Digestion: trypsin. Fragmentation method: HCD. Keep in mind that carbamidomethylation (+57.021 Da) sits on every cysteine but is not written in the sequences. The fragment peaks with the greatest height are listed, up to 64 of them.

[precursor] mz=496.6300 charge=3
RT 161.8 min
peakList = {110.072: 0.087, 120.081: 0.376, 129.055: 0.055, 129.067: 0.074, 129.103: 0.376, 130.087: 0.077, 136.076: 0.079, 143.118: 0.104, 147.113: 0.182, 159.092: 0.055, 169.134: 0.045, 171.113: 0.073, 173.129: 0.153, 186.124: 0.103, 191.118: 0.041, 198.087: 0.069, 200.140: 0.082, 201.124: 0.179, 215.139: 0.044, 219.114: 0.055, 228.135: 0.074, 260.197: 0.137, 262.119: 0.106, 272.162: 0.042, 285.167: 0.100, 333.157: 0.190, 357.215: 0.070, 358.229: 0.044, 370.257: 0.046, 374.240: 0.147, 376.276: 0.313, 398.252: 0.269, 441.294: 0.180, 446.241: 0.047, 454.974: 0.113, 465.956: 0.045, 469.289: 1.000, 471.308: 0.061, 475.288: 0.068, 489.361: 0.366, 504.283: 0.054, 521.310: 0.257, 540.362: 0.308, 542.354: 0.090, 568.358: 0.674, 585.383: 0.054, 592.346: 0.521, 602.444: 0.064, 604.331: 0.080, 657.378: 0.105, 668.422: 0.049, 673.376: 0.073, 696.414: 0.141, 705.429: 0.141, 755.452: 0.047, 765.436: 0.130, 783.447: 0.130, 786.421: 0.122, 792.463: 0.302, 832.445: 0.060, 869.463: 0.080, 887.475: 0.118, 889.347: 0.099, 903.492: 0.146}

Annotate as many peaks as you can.
147.113 is y1; 260.197 is y2; 374.240 is y3; 521.310 is y4; 592.346 is y5; 705.429 is y6; 792.463 is y7; 285.167 is b2; 398.252 is b3; 469.289 is b4; 568.358 is b5; 696.414 is b6; 783.447 is b7; 129.103 is y1-H2O; 130.087 is y1-NH3; 357.215 is y3-NH3; 504.283 is y4-NH3; 903.492 is y8-NH3; 657.378 is y12-H2O²⁺; 191.118 is b3-NH3²⁺; 765.436 is b7-H2O; 475.288 is b9-H2O²⁺; 370.257 is a3; 441.294 is a4; 540.362 is a5; 668.422 is a6; 755.452 is a7; 143.118 is int(AV-CO); 171.113 is int(AV); 173.129 is int(SL-CO); 200.140 is int(VQ-CO); 201.124 is int(SL); 219.114 is int(AF); 228.135 is int(VQ); 262.119 is int(FN); 272.162 is int(SLA); 333.157 is int(AFN); 446.241 is int(LAFN); 120.081 is imm(F)

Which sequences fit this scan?
RQLAVQSLAFNLK (prob. 0.99)

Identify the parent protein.
Ubiquitin-conjugating enzyme E2 J2 (UBE2J2, Q8N2K1), residues 140 to 152.